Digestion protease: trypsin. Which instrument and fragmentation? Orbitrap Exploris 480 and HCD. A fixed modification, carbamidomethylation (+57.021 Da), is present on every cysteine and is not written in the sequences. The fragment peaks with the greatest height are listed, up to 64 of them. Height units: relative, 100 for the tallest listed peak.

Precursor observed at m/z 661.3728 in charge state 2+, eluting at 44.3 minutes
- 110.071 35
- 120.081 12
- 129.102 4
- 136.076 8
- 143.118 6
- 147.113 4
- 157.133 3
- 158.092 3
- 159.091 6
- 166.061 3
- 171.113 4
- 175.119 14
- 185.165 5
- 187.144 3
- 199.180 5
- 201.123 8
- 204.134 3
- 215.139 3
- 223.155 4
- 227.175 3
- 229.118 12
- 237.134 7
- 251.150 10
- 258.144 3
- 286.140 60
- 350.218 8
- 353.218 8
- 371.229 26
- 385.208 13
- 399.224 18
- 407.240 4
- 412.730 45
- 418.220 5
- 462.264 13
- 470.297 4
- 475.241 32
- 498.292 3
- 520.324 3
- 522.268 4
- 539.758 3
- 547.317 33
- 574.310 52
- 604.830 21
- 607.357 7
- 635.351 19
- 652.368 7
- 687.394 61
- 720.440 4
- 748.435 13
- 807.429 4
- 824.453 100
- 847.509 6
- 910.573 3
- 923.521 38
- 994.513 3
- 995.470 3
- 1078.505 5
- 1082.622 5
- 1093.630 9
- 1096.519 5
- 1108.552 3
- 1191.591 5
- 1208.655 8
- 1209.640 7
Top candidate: LDGLVHLVGGWR
Reliability: 50%
Alternatives: IDGLVHLVGGWR (confidence 50%)
These differ only by I and L, which have the same mass.
Neutral mass: 1320.731 Da
Fragment ions (best match): 175.119: y1, 418.220: y3, 475.241: y4, 574.310: y5, 687.394: y6, 824.453: y7, 412.730: y7 2+, 923.521: y8, 462.264: y8 2+, 1093.630: y10, 547.317: y10 2+, 1208.655: y11, 604.830: y11 2+, 229.118: b2, 286.140: b3, 399.224: b4, 498.292: b5, 635.351: b6, 748.435: b7, 847.509: b8, 158.092: y1-NH3, 807.429: y7-NH3, 201.123: a2, 258.144: a3, 371.229: a4, 470.297: a5, 607.357: a6, 720.440: a7, 652.368: prec-H2O 2+, 143.118: GL-CO internal, 171.113: GL internal, 223.155: HL-CO internal, 237.134: VH internal, 251.150: HL internal, 350.218: LVH internal, 385.208: DGLV internal, 407.240: GLVH internal, 110.071: imm H, 159.091: imm W